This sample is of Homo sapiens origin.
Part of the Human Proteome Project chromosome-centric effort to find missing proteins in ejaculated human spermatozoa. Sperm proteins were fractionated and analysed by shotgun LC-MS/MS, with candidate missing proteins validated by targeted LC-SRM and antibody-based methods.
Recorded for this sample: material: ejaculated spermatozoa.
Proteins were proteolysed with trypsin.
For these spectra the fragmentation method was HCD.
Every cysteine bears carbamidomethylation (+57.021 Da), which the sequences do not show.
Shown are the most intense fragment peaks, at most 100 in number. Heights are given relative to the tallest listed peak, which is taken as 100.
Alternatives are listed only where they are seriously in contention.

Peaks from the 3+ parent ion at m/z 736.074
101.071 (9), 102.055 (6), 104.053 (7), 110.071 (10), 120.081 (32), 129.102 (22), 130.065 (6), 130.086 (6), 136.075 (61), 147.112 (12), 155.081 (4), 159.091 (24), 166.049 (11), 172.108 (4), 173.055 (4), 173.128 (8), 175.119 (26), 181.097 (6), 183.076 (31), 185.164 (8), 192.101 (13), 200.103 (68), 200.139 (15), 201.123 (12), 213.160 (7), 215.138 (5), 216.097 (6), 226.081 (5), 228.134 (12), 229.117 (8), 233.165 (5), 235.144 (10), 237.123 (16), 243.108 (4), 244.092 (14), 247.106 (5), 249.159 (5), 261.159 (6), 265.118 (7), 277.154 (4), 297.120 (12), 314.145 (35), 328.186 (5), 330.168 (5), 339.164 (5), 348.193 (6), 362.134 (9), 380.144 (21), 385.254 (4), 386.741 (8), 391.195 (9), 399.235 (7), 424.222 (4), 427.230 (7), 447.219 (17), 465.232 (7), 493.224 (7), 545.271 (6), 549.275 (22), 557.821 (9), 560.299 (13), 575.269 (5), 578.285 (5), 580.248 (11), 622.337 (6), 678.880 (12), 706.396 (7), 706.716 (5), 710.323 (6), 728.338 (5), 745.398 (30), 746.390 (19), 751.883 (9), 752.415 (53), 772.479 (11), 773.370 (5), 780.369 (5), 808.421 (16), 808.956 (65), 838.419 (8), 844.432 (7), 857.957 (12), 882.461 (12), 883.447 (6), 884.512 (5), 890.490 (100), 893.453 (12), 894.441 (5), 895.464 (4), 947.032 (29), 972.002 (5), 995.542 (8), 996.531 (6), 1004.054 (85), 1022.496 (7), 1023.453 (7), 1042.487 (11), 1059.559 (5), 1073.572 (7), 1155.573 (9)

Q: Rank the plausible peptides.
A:
- AQNLYIFLENIDRLQSLR (prob. 99%)

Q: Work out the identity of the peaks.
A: imm(Q) (101.071), imm(E) (102.055), imm(F) (120.081), imm(Y) (136.075), a2 (172.108), SL-CO internal (173.128), y1 (175.119), b2-NH3 (183.076), b2 (200.103), NL-CO internal (200.139), SL internal (201.123), QS internal (216.097), EN-H2O internal (226.081), NL internal (228.134), ID internal (229.117), IF-CO internal (233.165), QN internal (243.108), EN internal (244.092), LY-CO internal (249.159), IF internal (261.159), LY internal (277.154), b3-NH3 (297.120), b3 (314.145), y6^2+ (386.741), NLY internal (391.195), a4 (399.235), YIF internal (424.222), b4 (427.230), y9^2+ (557.821), y10^2+ (622.337), y11^2+ (678.880), y12^2+ (752.415), y6 (772.479), y13^2+ (808.956), y14^2+ (890.490), y15^2+ (947.032), y16-NH3^2+ (995.542), y16^2+ (1004.054), y17-NH3^2+ (1059.559)

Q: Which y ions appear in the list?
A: y1, y6, y9, y10, y11, y12, y13, y14, y15 and y16.

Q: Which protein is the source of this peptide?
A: Protein FAM186B (FAM186B, Q8IYM0), residues 743 to 760.

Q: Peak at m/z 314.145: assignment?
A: Identity of m/z 314.145: b3 - the first 3 residues (AQN), charge 1+.

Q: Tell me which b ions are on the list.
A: b2, b3 and b4.